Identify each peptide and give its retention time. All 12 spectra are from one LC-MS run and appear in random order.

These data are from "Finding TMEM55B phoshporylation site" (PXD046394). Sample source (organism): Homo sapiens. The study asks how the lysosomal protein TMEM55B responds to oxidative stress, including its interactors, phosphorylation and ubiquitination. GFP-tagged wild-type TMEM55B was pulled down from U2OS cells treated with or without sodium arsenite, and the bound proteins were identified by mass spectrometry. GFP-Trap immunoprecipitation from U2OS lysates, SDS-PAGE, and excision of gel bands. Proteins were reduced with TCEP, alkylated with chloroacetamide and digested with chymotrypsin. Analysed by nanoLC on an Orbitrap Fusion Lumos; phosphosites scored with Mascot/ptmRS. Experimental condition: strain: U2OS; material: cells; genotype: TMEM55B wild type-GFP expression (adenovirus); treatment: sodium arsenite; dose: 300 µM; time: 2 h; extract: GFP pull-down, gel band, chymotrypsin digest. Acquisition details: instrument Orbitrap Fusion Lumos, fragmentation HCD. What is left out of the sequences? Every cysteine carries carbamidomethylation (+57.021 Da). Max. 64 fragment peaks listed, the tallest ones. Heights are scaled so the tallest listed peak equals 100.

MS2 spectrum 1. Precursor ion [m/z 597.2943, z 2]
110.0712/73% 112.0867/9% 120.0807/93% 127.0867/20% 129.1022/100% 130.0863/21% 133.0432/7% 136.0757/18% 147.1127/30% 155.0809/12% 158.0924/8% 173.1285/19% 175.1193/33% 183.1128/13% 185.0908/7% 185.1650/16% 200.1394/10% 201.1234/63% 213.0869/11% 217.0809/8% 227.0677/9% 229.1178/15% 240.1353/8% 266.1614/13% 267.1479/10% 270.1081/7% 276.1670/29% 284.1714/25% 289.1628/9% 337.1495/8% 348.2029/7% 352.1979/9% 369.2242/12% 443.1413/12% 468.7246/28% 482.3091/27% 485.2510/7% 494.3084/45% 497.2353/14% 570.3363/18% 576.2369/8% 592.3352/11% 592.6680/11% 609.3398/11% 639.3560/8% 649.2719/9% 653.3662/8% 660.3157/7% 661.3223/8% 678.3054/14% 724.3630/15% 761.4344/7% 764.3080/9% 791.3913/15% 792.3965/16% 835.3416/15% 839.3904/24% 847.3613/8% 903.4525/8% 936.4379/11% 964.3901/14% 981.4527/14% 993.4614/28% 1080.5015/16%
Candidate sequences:
  LSGPDDDPLHK (99%)
Ions assigned: 147.1127 (y1); 284.1714 (y2); 494.3084 (y4); 609.3398 (y5); 724.3630 (y6); 839.3904 (y7); 936.4379 (y8); 468.7246 (y8²⁺); 993.4614 (y9); 497.2353 (y9²⁺); 1080.5015 (y10); 201.1234 (b2); 129.1022 (y1-H2O); 130.0863 (y1-NH3); 266.1614 (y2-H2O); 267.1479 (y2-NH3); 183.1128 (b2-H2O); 240.1353 (b3-H2O); 173.1285 (a2); 270.1081 (internal GPD); 348.2029 (internal PLH); 443.1413 (internal PDDD); 110.0712 (immonium H)
tR = 22.3 min

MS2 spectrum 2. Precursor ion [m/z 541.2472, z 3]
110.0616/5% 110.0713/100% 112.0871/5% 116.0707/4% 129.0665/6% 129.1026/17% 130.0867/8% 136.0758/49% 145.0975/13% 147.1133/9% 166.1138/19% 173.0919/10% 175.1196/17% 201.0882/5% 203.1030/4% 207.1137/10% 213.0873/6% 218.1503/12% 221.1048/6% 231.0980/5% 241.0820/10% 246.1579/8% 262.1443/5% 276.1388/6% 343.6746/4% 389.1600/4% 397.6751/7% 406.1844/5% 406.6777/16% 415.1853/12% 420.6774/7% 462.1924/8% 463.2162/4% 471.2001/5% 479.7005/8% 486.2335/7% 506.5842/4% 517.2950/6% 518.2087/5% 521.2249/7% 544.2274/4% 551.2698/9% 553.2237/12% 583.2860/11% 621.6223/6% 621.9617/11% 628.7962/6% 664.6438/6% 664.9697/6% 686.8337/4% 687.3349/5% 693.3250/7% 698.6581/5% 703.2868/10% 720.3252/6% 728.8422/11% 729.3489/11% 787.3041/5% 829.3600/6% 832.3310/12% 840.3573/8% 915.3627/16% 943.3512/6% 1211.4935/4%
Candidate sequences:
  HRQEYDEM[Oxidation]VAEAK (99%)
Ions assigned: 147.1133 (y1); 218.1503 (y2); 517.2950 (y5); 551.2698 (b4); 276.1388 (b4²⁺); 829.3600 (b6); 415.1853 (b6²⁺); 479.7005 (b7²⁺); 553.2237 (b8²⁺); 129.1026 (y1-H2O); 130.0867 (y1-NH3); 203.1030 (b3-NH3²⁺); 173.0919 (internal AE-CO); 201.0882 (internal AE); 110.0713 (immonium H); 112.0871 (immonium R-NH3); 136.0758 (immonium Y)
tR = 19.2 min

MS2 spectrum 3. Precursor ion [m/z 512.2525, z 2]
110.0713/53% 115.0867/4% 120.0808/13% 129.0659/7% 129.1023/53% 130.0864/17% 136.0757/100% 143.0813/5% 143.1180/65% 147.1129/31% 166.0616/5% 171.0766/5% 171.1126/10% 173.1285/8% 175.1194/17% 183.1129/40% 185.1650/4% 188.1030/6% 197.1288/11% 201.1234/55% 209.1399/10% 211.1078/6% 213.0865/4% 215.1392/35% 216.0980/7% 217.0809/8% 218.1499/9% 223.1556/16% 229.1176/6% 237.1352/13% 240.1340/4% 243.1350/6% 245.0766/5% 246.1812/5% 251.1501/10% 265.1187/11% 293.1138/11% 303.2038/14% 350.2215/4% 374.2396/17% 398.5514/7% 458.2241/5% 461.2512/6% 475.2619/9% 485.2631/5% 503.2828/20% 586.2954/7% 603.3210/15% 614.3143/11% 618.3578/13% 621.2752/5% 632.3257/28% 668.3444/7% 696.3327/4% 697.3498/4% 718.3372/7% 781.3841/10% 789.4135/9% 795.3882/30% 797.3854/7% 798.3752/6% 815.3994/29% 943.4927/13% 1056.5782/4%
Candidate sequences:
  EVYEEAGVK (99%)
Ions assigned: 147.1129 (y1); 246.1812 (y2); 303.2038 (y3); 374.2396 (y4); 503.2828 (y5); 632.3257 (y6); 795.3882 (y7); 229.1176 (b2); 129.1023 (y1-H2O); 130.0864 (y1-NH3); 614.3143 (y6-H2O); 211.1078 (b2-H2O); 201.1234 (a2); 136.0757 (immonium Y)
tR = 21.7 min

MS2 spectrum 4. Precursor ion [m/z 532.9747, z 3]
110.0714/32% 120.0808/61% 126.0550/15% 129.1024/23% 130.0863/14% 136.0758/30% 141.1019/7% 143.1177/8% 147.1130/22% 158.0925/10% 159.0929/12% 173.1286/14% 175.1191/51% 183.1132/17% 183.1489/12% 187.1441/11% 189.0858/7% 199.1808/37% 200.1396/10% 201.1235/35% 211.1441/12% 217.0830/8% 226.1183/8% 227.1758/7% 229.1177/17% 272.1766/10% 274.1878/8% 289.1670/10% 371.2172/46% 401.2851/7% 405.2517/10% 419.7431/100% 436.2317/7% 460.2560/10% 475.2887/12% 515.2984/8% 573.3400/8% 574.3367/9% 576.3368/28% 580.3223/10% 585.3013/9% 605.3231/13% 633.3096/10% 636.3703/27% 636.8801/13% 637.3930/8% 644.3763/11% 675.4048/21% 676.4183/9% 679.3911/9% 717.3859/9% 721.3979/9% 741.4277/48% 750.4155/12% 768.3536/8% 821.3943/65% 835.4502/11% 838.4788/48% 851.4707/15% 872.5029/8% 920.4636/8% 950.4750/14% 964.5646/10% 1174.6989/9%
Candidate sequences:
  IDPPPLITAVAHPGAK (99%)
Ions assigned: 147.1130 (y1); 580.3223 (y6); 679.3911 (y7); 750.4155 (y8); 851.4707 (y9); 964.5646 (y10); 1174.6989 (y12); 636.3703 (y13²⁺); 229.1177 (b2); 129.1024 (y1-H2O); 130.0863 (y1-NH3); 200.1396 (y2-H2O); 201.1235 (a2); 110.0714 (immonium H)
Likely interfering peptide: FRGPFTDVVTTNLK [z=3] - 475.2887 (y4); 576.3368 (y5); 605.3231 (b5); 675.4048 (y6); 821.3943 (b7); 920.4636 (b8)
tR = 29.9 min

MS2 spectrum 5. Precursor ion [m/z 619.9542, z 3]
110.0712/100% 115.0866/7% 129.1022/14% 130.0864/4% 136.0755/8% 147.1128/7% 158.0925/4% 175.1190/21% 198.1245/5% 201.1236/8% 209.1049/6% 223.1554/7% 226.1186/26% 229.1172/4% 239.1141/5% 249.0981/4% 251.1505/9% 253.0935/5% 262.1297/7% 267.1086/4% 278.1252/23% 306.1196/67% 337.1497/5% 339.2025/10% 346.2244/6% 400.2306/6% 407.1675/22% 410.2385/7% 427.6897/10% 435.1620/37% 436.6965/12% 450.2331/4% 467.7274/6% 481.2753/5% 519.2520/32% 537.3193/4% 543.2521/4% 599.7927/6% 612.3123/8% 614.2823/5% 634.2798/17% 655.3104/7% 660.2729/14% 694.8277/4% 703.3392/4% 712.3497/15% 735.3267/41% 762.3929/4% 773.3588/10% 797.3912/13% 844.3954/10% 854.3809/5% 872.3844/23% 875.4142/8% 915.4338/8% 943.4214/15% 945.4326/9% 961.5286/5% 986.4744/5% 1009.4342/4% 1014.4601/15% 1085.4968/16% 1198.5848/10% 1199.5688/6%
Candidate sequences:
  [Gln->pyro-Glu]-QGHEPQLAAAHTDGASER (99%)
Ions assigned: 175.1190 (y1); 519.2520 (y5); 634.2798 (y6); 735.3267 (y7); 872.3844 (y8); 436.6965 (y8²⁺); 943.4214 (y9); 1014.4601 (y10); 1085.4968 (y11); 543.2521 (y11²⁺); 1198.5848 (y12); 599.7927 (y12²⁺); 712.3497 (y14²⁺); 306.1196 (b3); 435.1620 (b4); 660.2729 (b6); 773.3588 (b7); 844.3954 (b8); 915.4338 (b9); 986.4744 (b10); 158.0925 (y1-NH3); 854.3809 (y8-H2O); 427.6897 (y8-H2O²⁺); 655.3104 (y13-NH3²⁺); 703.3392 (y14-H2O²⁺); 278.1252 (a3); 407.1675 (a4); 614.2823 (precursor-NH3³⁺); 198.1245 (internal PQ-CO); 209.1049 (internal AH); 226.1186 (internal PQ); 239.1141 (internal HT); 249.0981 (internal HE-H2O); 267.1086 (internal HE); 339.2025 (internal PQL); 410.2385 (internal PQLA); 481.2753 (internal PQLAA); 110.0712 (immonium H)
tR = 21.5 min

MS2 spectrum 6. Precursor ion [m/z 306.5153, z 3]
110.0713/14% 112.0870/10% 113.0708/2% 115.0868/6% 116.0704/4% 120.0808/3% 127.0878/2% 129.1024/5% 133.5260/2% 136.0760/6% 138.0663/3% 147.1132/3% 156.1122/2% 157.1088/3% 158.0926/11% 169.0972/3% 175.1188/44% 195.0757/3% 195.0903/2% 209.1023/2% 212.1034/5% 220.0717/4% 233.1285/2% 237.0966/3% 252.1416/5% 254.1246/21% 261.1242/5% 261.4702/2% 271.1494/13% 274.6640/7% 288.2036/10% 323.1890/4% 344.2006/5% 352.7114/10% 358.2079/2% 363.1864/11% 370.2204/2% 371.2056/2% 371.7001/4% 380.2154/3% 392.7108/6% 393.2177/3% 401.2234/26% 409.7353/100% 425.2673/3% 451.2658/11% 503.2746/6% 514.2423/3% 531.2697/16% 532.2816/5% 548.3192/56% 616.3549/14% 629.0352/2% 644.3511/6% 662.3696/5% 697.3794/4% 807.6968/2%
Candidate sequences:
  VNRPYLR (99%)
Ions assigned: 175.1188 (y1); 288.2036 (y2); 451.2658 (y3); 548.3192 (y4); 274.6640 (y4²⁺); 352.7114 (y5²⁺); 409.7353 (y6²⁺); 370.2204 (b3); 157.1088 (y1-H2O); 158.0926 (y1-NH3); 344.2006 (y5-NH3²⁺); 401.2234 (y6-NH3²⁺); 233.1285 (internal PY-CO); 261.1242 (internal PY); 271.1494 (internal NR); 531.2697 (internal NRPY); 112.0870 (immonium R-NH3); 136.0760 (immonium Y)
tR = 19.9 min

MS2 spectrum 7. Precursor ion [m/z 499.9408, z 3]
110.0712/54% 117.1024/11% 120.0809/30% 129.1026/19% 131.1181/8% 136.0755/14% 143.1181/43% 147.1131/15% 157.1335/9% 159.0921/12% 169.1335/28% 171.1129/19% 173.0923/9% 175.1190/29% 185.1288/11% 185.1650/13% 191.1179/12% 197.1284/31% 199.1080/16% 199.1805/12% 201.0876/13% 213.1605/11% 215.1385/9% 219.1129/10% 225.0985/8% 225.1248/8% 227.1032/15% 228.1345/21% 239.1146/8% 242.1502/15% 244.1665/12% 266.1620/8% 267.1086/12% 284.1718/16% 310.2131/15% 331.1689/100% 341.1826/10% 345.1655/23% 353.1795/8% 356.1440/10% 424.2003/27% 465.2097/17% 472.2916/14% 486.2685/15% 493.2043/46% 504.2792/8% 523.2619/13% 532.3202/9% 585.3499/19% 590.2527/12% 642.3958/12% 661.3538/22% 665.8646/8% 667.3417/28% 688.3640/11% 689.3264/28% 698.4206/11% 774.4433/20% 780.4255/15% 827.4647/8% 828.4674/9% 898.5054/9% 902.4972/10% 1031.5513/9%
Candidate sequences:
  VQLQMAELVTTHK (99%)
Ions assigned: 147.1131 (y1); 284.1718 (y2); 486.2685 (y4); 698.4206 (y6); 827.4647 (y7); 898.5054 (y8); 228.1345 (b2); 129.1026 (y1-H2O); 266.1620 (y2-H2O); 110.0712 (immonium H)
tR = 28.2 min

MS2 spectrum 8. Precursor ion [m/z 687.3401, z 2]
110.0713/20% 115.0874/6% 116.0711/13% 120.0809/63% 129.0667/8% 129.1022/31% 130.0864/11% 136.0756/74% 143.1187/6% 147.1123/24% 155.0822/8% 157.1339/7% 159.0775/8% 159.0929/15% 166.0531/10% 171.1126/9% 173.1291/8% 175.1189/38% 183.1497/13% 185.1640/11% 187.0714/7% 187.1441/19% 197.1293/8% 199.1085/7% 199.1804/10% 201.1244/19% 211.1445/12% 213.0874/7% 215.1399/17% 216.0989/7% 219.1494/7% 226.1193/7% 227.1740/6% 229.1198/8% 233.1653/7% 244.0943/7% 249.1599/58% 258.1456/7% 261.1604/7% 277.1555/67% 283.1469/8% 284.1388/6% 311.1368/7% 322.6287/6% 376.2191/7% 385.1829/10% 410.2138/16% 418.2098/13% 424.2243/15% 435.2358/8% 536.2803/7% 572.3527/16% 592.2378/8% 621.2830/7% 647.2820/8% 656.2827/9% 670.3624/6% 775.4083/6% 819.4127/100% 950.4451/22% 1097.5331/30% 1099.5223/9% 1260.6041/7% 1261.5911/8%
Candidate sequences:
  IYFMPWTPYR (99%)
Ions assigned: 175.1189 (y1); 435.2358 (y3); 536.2803 (y4); 819.4127 (y6); 410.2138 (y6²⁺); 950.4451 (y7); 1097.5331 (y8); 1260.6041 (y9); 277.1555 (b2); 424.2243 (b3); 418.2098 (y3-NH3); 249.1599 (a2); 171.1126 (internal TP-CO); 199.1085 (internal TP); 284.1388 (internal PW); 120.0809 (immonium F); 136.0756 (immonium Y); 159.0929 (immonium W)
tR = 36.5 min

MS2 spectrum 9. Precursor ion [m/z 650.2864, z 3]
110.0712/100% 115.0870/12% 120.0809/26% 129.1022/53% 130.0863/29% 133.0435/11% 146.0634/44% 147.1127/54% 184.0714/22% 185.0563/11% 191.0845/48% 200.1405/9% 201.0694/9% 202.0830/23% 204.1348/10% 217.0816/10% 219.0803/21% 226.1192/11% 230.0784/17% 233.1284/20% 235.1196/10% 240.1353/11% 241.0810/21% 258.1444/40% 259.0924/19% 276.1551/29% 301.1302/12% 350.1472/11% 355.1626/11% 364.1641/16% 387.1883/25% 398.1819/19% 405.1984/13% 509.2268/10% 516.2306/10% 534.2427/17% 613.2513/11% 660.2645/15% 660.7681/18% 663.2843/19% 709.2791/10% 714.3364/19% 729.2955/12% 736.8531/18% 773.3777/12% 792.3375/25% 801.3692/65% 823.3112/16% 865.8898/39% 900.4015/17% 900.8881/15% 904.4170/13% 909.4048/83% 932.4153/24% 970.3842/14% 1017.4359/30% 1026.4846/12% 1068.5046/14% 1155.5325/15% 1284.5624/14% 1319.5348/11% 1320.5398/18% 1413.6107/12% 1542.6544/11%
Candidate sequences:
  MSEEVRAEPQEEEEEK (99%)
Ions assigned: 147.1127 (y1); 276.1551 (y2); 405.1984 (y3); 534.2427 (y4); 663.2843 (y5); 1017.4359 (y8); 509.2268 (y8²⁺); 736.8531 (y12²⁺); 801.3692 (y13²⁺); 865.8898 (y14²⁺); 909.4048 (y15²⁺); 219.0803 (b2); 932.4153 (b8); 129.1022 (y1-H2O); 130.0863 (y1-NH3); 258.1444 (y2-H2O); 387.1883 (y3-H2O); 516.2306 (y4-H2O); 900.4015 (y15-H2O²⁺); 900.8881 (y15-NH3²⁺); 201.0694 (b2-H2O); 191.0845 (a2); 904.4170 (a8); 217.0816 (internal SE); 226.1192 (internal PQ); 241.0810 (internal EE-H2O); 259.0924 (internal EE); 355.1626 (internal EPQ); 613.2513 (internal PQEEE)
Likely interfering peptide: NDPYHPDHFNCANCGK [z=3] - 204.1348 (y2); 230.0784 (b2); 364.1641 (y3); 709.2791 (y6); 970.3842 (y8); 1319.5348 (y11)
tR = 21.0 min

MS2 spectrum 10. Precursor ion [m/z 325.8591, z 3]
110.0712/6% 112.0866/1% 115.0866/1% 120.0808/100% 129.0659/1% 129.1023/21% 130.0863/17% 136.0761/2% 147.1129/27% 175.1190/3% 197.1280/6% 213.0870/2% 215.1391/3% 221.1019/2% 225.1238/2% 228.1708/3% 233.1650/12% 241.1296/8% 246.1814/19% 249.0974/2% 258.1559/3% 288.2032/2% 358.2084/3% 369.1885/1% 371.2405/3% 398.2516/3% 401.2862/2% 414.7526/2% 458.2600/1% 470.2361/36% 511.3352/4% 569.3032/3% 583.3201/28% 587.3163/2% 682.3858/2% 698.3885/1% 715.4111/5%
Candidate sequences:
  FITRPDVK (99%)
Ions assigned: 147.1129 (y1); 246.1814 (y2); 458.2600 (y4); 715.4111 (y6); 358.2084 (y6²⁺); 414.7526 (y7²⁺); 129.1023 (y1-H2O); 130.0863 (y1-NH3); 228.1708 (y2-H2O); 698.3885 (y6-NH3); 233.1650 (a2); 197.1280 (internal IT-H2O); 213.0870 (internal PD); 215.1391 (internal IT); 258.1559 (internal TR); 369.1885 (internal RPD); 371.2405 (internal ITR); 470.2361 (internal TRPD); 112.0866 (immonium R-NH3); 120.0808 (immonium F)
tR = 21.4 min

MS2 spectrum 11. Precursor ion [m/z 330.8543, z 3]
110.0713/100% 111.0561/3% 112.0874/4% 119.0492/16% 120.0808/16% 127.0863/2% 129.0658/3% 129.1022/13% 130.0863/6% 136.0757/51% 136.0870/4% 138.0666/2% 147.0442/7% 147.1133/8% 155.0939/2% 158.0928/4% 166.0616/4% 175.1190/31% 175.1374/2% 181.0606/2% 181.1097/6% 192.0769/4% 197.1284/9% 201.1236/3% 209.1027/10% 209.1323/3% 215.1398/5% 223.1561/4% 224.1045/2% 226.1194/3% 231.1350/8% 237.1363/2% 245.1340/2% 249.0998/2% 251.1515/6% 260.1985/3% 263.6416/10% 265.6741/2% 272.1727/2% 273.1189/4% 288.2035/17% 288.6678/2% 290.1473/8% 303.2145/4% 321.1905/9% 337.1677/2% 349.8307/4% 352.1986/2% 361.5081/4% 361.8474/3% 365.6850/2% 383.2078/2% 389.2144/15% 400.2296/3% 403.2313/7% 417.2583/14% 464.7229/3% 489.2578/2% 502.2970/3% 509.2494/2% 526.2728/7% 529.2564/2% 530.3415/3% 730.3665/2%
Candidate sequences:
  HITHVDLR (90%)
Ions assigned: 175.1190 (y1); 288.2035 (y2); 403.2313 (y3); 502.2970 (y4); 251.1515 (b2); 352.1986 (b3); 489.2578 (b4); 245.1340 (b4²⁺); 158.0928 (y1-NH3); 223.1561 (a2); 110.0713 (immonium H); 112.0874 (immonium R-NH3)
tR = 19.6 min

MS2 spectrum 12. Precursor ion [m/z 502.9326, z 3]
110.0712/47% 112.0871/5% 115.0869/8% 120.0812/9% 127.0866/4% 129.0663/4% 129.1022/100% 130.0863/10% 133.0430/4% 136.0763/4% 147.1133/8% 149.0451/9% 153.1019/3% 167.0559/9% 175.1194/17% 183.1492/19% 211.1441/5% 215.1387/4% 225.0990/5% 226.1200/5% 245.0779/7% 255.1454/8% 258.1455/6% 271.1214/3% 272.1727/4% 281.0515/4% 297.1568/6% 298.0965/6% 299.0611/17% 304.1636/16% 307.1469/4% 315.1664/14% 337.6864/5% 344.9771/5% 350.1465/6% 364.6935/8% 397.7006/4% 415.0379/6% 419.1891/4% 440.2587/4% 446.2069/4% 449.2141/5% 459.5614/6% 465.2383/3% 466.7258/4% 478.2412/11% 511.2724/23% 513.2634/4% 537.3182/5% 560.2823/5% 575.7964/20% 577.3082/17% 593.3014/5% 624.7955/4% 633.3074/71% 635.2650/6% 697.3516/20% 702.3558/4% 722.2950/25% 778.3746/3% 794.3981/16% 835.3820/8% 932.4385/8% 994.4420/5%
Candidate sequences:
  LKDEARPCPPAPR (99%)
Ions assigned: 175.1194 (y1); 272.1727 (y2); 440.2587 (y4); 537.3182 (y5); 697.3516 (y6); 794.3981 (y7); 397.7006 (y7²⁺); 511.2724 (y9²⁺); 575.7964 (y10²⁺); 633.3074 (y11²⁺); 465.2383 (y12³⁺); 255.1454 (y2-NH3); 624.7955 (y11-NH3²⁺); 112.0871 (immonium R-NH3); 133.0430 (immonium C(cam))
Likely interfering peptide: KPDHVPISSEDER [z=3] - 304.1636 (y2); 419.1891 (y3); 478.2412 (b4); 577.3082 (b5); 635.2650 (y5); 722.2950 (y6); 835.3820 (y7); 932.4385 (y8)
tR = 19.5 min